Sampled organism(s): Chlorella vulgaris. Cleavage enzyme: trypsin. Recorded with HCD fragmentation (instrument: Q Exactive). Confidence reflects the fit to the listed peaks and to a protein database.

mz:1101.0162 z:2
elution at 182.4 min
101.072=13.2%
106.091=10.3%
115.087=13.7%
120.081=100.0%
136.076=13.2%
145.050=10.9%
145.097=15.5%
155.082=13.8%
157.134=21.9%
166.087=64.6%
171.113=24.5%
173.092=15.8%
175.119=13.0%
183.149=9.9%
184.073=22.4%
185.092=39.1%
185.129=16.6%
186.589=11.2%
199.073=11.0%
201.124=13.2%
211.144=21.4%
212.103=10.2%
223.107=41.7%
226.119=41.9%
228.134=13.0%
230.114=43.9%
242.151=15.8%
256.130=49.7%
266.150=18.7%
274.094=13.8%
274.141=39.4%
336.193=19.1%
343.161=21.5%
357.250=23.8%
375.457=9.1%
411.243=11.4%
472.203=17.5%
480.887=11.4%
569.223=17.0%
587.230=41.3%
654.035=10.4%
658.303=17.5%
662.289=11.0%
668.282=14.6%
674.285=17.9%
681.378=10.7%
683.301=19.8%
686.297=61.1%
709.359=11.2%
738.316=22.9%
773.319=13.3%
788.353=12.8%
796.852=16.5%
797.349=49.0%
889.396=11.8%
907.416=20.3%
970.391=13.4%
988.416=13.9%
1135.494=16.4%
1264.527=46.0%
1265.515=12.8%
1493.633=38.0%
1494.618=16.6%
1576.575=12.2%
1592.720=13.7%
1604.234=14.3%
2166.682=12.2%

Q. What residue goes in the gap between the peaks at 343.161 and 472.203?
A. The match is glutamate (E): gap 129.042, residue mass 129.043.

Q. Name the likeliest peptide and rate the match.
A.
1. LGGDEDVTNSFETQVTTALGF [0.99]

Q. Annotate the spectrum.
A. 166.087 is y1; 223.107 is y2; 336.193 is y3; 171.113 is b2; 228.134 is b3; 343.161 is b4; 472.203 is b5; 587.230 is b6; 686.297 is b7; 988.416 is b10; 1135.494 is b11; 1264.527 is b12; 1493.633 is b14; 1592.720 is b15; 569.223 is b6-18; 668.282 is b7-18; 658.303 is a7; 242.151 is internal ALG; 256.130 is internal TTA-18; 274.141 is internal TTA; 101.072 is imm Q; 120.081 is imm F